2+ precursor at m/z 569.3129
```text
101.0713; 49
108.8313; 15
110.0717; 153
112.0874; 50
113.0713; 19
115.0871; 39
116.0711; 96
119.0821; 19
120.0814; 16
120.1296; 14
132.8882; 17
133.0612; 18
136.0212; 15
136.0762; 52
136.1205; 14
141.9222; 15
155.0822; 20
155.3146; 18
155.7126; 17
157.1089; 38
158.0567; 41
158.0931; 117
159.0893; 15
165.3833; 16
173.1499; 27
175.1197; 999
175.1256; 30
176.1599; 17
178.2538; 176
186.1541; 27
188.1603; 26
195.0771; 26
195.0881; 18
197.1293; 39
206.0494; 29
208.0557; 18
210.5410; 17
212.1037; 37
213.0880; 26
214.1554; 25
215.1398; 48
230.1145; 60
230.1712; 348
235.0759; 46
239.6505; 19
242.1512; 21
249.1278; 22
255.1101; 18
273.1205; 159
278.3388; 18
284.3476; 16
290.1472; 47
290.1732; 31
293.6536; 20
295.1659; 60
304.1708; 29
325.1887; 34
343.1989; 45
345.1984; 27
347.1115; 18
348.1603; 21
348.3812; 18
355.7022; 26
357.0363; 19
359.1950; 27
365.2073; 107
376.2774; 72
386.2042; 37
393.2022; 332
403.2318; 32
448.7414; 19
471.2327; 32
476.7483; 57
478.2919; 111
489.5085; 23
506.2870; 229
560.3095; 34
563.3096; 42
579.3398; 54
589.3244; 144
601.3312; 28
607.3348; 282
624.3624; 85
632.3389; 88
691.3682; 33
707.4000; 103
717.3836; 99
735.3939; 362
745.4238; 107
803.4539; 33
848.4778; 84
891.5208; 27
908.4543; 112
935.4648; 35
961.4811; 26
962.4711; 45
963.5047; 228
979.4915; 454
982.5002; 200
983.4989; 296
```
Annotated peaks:
  101.07 Q immonium
  112.09 R-NH3 immonium
  157.11 y1-H2O
  158.09 y1-NH3
  175.12 y1
  197.13 IT-H2O internal
  212.10 TQ-H2O internal
  214.16 QI-CO internal
  215.14 IT internal
  230.11 TQ internal
  230.17 intact tag
  242.15 QI internal
  273.12 y2-NH3
  290.15 y2
  325.19 ITQ-H2O internal
  343.20 ITQ internal
  365.21 a1
  386.20 y3-NH3
  393.20 b1
  403.23 y3
  478.29 a2
  506.29 b2
  560.31 precursor-H2O++
  579.34 a3
  589.32 b3-H2O
  607.33 b3
  632.34 y5
  707.40 a4
  717.38 b4-H2O
  735.39 b4
  745.42 y6
  848.48 b5
  963.50 b6
Putative peptide: [TMT6plex]-M[Dioxidation]ITQIDR
Est. probability: 0.90
Formula: C44[13C]4H85N12[15N]O16S; Precursor mass error: +4.4 ppm; Matched intensity: 59%; Bonds covered: 6 of 6; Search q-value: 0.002; Taxon: Desulfitobacterium hafniense

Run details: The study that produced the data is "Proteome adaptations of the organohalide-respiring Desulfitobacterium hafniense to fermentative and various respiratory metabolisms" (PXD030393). Taxonomy: Desulfitobacterium hafniense DCB-2. Cell pellets sonicated, SDS-solubilised, FASP digestion with Lys-C/trypsin, TMT10plex labelling, pooled, OFF-Gel fractionation into 12 fractions; nano RP C18 LC on Orbitrap Fusion Lumos, top-speed DDA with HCD. Experimental condition: strain: DCB-2; material: cells; extract: OFF-Gel peptide fraction; fraction: 04. Enzyme: trypsin. Note that the data were acquired on Orbitrap Fusion Lumos with HCD fragmentation.